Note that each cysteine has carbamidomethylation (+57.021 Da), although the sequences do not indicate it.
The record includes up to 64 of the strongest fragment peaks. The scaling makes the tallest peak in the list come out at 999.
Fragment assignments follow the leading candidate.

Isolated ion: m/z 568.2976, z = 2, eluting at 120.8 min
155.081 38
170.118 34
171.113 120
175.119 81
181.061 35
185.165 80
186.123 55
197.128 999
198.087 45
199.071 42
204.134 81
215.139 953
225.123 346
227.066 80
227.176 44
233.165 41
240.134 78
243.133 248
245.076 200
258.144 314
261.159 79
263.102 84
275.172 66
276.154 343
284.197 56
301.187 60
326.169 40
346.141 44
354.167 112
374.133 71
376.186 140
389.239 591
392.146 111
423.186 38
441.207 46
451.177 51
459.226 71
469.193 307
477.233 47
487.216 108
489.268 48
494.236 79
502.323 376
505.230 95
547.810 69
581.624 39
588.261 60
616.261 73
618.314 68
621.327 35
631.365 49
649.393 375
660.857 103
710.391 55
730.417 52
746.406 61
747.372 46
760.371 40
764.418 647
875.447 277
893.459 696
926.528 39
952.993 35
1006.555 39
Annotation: y2 (276.154) | y3 (389.239) | y4 (502.323) | y5 (649.393) | y6 (764.418) | y7 (893.459) | b2 (243.133) | y2-H2O (258.144) | y6-H2O (746.406) | y7-H2O (875.447) | b2-H2O (225.123) | b3-H2O (354.167) | b4-H2O (469.193) | b5-H2O (616.261) | a2 (215.139) | internal-ED-H2O (227.066) | internal-LL (227.176) | internal-FL-CO (233.165) | internal-ED (245.076) | internal-FL (261.159) | internal-DF (263.102) | internal-EDF-H2O (374.133) | internal-DFL (376.186) | internal-EDF (392.146) | internal-DFLL (489.268) | internal-LEDF (505.230)
Sequence: ELEDFLLEK
Match confidence: 0.99
PTMs: none | Calculated mass: 1134.5809 Da | Explained intensity: 68% | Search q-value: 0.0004 | Protein match: ATP-dependent 6-phosphofructokinase (pfkA, O67605) | Location: 229-237 | Protein's organism: Aquifex aeolicus

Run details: Source species: Aquifex aeolicus. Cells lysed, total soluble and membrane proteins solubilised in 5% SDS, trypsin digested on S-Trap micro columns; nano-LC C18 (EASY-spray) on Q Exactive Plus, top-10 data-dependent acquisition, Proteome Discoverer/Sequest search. Experimental condition: strain: VF5; material: cells; medium: SME mineral medium with H2/CO2 and thiosulfate; time: late exponential phase; extract: soluble fraction. Digestion was done with trypsin. Fragmentation was carried out by HCD.